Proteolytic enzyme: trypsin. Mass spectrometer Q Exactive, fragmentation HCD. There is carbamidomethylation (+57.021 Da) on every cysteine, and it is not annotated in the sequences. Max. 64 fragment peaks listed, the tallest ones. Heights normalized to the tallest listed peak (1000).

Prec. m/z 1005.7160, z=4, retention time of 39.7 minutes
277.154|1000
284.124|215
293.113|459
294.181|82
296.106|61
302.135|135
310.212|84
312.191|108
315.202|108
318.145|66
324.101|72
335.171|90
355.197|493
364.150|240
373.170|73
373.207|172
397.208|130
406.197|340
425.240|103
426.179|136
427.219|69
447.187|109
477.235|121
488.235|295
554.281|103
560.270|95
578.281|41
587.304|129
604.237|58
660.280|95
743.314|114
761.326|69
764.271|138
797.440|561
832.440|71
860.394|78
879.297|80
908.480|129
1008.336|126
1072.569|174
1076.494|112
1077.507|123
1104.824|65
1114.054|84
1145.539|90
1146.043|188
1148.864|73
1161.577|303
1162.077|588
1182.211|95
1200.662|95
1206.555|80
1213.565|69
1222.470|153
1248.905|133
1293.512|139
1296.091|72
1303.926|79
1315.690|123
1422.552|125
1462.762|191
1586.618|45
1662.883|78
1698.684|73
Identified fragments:
373.207,y3
488.235,y4
587.304,y5
797.440,y7
1072.569,y9
1200.662,y10
1315.690,y11
1462.762,y12
1662.883,y14
1161.577,y20^2
277.154,b2
406.197,b3
477.235,b4
578.281,b5
1698.684,b14
355.197,y3-H2O
908.480,y8-NH3
560.270,b5-H2O
284.124,internal EAT-H2O
293.113,internal YE
296.106,internal CY-CO
302.135,internal EAT
310.212,internal PLV
324.101,internal CY
364.150,internal YEA
373.170,internal KED
425.240,internal PLVD
426.179,internal PPAC
554.281,internal PLVDE
660.280,internal PPACYA
1162.077,y20^2+i
Sequence: IYEATLEDCCAKEDPPACYATVFDKFQPLVDEPK
Estimated confidence: 0.45
Runners-up: LYEATLEDCCAKEDPPACYATVFDKFQPLVDEPK [0.45]
Leucine and isoleucine cannot be told apart here.